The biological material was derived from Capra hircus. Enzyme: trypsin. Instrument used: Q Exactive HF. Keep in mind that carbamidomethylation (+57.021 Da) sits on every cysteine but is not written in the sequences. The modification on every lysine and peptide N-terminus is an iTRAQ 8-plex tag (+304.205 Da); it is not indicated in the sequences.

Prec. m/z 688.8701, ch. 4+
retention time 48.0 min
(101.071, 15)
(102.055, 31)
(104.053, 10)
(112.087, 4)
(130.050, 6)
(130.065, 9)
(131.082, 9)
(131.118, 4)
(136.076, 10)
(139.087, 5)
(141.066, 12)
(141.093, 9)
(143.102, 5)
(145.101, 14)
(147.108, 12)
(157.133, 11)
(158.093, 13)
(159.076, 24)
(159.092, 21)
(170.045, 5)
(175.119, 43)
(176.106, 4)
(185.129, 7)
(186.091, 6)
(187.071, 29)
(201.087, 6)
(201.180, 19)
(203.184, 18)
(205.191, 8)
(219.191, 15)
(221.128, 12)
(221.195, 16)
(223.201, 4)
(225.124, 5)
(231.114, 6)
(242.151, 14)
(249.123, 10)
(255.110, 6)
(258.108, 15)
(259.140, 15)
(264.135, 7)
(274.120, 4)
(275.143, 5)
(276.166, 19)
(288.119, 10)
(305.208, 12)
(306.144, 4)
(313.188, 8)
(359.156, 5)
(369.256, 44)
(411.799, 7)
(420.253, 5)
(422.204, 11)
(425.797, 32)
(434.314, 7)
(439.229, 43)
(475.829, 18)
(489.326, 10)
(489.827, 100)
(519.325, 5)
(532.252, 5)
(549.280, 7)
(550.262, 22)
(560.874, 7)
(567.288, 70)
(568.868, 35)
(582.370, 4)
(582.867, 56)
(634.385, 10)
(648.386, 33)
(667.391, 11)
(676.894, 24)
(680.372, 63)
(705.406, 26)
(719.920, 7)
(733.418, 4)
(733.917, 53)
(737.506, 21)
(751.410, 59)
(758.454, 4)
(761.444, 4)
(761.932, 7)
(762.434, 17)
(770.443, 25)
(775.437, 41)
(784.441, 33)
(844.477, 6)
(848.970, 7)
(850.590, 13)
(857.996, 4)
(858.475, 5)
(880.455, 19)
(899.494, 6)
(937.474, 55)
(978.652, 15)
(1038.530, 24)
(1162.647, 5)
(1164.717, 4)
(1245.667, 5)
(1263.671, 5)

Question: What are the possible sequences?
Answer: {"KLQWMGGGTFTGEALQYTR": "99%"}

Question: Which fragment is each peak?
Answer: [(101.071, "imm(Q)"), (102.055, "imm(E)"), (104.053, "imm(M)"), (112.087, "imm(R-NH3)"), (131.082, "internal-GT-CO"), (136.076, "imm(Y)"), (141.066, "internal-GT-H2O"), (158.093, "y1-NH3"), (159.076, "internal-GT"), (159.092, "imm(W)"), (175.119, "y1"), (187.071, "internal-GE"), (201.087, "internal-EA"), (221.128, "internal-TF-CO"), (249.123, "internal-TF"), (258.108, "internal-GEA"), (259.140, "y2-NH3"), (275.143, "y4-H2O++"), (276.166, "y2"), (288.119, "internal-TGE"), (305.208, "tag ion"), (306.144, "internal-GTF"), (359.156, "internal-TGEA"), (369.256, "b1++"), (422.204, "y3-NH3"), (425.797, "b2++"), (439.229, "y3"), (489.827, "b3++"), (549.280, "y4-H2O"), (550.262, "y4-NH3"), (567.288, "y4"), (582.867, "b4++"), (648.386, "b5++"), (676.894, "b6++"), (680.372, "y5"), (705.406, "b7++"), (733.917, "b8++"), (737.506, "b1"), (751.410, "y6"), (775.437, "b9-H2O++"), (784.441, "b9++"), (848.970, "b10-H2O++"), (850.590, "b2"), (857.996, "b10++"), (880.455, "y7"), (899.494, "b11-H2O++"), (937.474, "y8"), (978.652, "b3"), (1038.530, "y9"), (1164.717, "b4")]

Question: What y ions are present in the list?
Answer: y1, y2, y3, y4, y5, y6, y7, y8 and y9.

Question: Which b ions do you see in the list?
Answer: b1, b2, b3, b4, b5, b6, b7, b8, b9 and b10.

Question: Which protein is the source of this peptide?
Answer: Collagen alpha-1(VI) chain (A0A452DR93), residues 606 to 624; the same sequence is also encoded elsewhere (other genes: 2).

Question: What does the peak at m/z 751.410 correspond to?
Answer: The peak at m/z 751.410 comes from y6, that is, the last 6 residues (ALQYTR), charge 1+.